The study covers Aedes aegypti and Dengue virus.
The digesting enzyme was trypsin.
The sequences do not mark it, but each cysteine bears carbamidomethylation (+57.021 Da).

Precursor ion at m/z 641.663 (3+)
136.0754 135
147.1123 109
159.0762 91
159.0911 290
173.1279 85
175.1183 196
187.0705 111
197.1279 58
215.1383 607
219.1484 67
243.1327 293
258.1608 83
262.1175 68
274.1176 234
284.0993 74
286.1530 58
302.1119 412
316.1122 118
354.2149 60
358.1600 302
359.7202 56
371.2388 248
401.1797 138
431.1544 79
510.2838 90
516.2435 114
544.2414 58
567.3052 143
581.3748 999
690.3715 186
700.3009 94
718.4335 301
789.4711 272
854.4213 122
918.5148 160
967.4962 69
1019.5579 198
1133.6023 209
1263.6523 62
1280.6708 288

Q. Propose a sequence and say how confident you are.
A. LEDWVFNTEAHPLPVR, 99%

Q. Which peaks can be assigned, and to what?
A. 159.0911 imm. W, 175.1183 y1, 197.1279 PV internal, 215.1383 a2, 243.1327 b2, 258.1608 WV-CO internal, 262.1175 FN internal, 274.1176 DW-CO internal, 286.1530 WV internal, 302.1119 DW internal, 354.2149 y3-NH3, 358.1600 b3, 359.7202 y6++, 371.2388 y3, 401.1797 DWV internal, 431.1544 EDW internal, 510.2838 y9++, 516.2435 a4, 544.2414 b4, 567.3052 y10++, 581.3748 y5, 690.3715 y12++, 718.4335 y6, 789.4711 y7, 918.5148 y8, 1019.5579 y9, 1133.6023 y10, 1263.6523 y11-NH3, 1280.6708 y11